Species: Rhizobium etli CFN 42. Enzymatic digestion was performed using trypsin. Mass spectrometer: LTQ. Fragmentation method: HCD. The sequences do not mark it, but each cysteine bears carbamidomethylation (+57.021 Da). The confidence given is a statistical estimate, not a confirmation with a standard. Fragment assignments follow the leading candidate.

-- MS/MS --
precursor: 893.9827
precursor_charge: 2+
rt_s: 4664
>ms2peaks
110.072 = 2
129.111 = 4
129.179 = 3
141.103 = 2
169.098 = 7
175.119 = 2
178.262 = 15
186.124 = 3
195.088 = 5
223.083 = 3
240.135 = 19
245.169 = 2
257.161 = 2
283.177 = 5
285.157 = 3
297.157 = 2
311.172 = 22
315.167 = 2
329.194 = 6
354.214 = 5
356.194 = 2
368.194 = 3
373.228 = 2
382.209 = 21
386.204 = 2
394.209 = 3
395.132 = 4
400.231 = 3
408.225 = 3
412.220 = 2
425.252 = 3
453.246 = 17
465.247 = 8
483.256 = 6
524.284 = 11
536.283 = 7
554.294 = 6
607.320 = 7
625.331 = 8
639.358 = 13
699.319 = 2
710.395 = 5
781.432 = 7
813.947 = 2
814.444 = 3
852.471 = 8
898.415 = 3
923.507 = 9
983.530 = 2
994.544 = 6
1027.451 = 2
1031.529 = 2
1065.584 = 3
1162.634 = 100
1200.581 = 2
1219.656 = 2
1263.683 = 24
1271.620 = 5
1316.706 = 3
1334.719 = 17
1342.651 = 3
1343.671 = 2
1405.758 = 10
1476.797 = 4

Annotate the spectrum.
mz,ion
175.119,y1 +R
329.194,y3 +PG
400.231,y4 +A
639.358,y7 +PAA
710.395,y8 +A
781.432,y9 +A
852.471,y10 +A
923.507,y11 +A
994.544,y12 +A
1065.584,y13 +A
1162.634,y14 +P
1263.683,y15 +T
1334.719,y16 +A
1405.758,y17 +A
1476.797,y18 +A
240.135,b3 +AAP
311.172,b4 +A
382.209,b5 +A
453.246,b6 +A
524.284,b7 +A
625.331,b8 +T
1316.706,b17
813.947,y20-H2O^2+
607.320,b8-H2O
283.177,a4
354.214,a5
425.252,a6
141.103,int(AP-CO)
169.098,int(AP)
285.157,int(AAAA)
297.157,int(AAPG)
315.167,int(AAAT)
408.225,int(PAAAP)
465.247,int(PAAAPG)
483.256,int(PAAAAT)
814.444,y20-H2O^2+ iso1

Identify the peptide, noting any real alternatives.
1. AAPAAAATPAAAAAAPAAAPGR, probability 0.98

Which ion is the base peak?
The peak at m/z 1162.634 is assigned to y14, which represents the last 14 residues (PAAAAAAPAAAPGR), charge 1+.

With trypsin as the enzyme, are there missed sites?
None.

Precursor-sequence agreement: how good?
By calculation the m/z is 893.9816, which means an error of +1.3 ppm.